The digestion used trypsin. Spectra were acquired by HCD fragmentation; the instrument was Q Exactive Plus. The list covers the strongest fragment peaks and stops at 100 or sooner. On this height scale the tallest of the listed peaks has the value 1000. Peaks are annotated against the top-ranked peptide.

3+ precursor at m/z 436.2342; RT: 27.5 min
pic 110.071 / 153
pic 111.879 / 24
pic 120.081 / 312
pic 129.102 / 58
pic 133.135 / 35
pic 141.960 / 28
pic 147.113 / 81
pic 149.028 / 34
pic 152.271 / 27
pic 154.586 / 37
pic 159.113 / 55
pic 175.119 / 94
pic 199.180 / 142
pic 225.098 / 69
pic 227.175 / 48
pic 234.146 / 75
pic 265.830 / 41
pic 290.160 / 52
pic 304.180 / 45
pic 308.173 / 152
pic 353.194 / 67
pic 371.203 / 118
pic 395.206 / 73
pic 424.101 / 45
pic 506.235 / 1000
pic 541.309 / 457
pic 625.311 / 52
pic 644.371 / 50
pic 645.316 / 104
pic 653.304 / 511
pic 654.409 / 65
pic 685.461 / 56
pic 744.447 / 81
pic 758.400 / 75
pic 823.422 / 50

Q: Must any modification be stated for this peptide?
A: Modifications to report: none.

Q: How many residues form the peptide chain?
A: It contains 11 residues.

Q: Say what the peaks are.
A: {"y1 +K": 147.113, "y2 +S": 234.146, "y3 +H": 371.203, "y5 +GL": 541.309, "b2 +RF": 304.180, "b4 +SD": 506.235, "b5 +F": 653.304, "y1-H2O": 129.102, "y3-H2O": 353.194, "a5": 625.311, "HS internal": 225.098, "GLH internal": 308.173, "GLHS internal": 395.206, "immonium H": 110.071, "immonium F": 120.081}

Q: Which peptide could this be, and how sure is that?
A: RFSDFLGLHSK 99%

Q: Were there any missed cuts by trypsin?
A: 1, after R1.